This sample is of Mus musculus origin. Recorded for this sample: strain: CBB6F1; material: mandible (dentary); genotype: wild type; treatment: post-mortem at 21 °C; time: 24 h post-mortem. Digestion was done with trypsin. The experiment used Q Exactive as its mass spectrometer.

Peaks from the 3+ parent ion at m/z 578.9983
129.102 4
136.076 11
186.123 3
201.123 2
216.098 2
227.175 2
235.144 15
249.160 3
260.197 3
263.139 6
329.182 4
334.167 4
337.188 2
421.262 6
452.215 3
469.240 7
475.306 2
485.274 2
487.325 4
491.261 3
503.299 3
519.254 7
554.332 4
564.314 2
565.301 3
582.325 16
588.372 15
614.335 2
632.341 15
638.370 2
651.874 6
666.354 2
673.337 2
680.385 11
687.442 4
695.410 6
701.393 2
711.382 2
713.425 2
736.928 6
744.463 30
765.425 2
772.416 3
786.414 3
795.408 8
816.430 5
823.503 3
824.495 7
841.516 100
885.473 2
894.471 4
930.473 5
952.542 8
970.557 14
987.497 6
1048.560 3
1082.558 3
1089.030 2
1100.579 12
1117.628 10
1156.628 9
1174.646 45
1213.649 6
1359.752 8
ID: VYIGKGFEPGVTNILK (0.99)
Modifications: none; Molecular formula: C82H131N19O22; Precursor error: +0.8 ppm; Bonds covered: 12 of 15; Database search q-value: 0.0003; Protein's organism: Mus musculus; Precursor neutral mass: 1733.973 Da; Termini: one end was not made by the enzyme
Fragment matches:
260.197  y2
487.325  y4
588.372  y5
687.442  y6
744.463  y7
841.516  y8
421.262  y8 2+
970.557  y9
1117.628  y10
1174.646  y11
651.874  y12 2+
1359.752  y13
680.385  y13 2+
736.928  y14 2+
263.139  b2
765.425  b7
894.471  b8
129.102  y1-H2O
823.503  y8-H2O
824.495  y8-NH3
952.542  y9-H2O
1156.628  y11-H2O
565.301  b11-H2O 2+
673.337  b13-NH3 2+
235.144  a2
186.123  internal GK
201.123  internal VT
216.098  internal TN
227.175  internal IL
329.182  internal TNI
469.240  internal PGVTN
582.325  internal PGVTNI
136.076  imm Y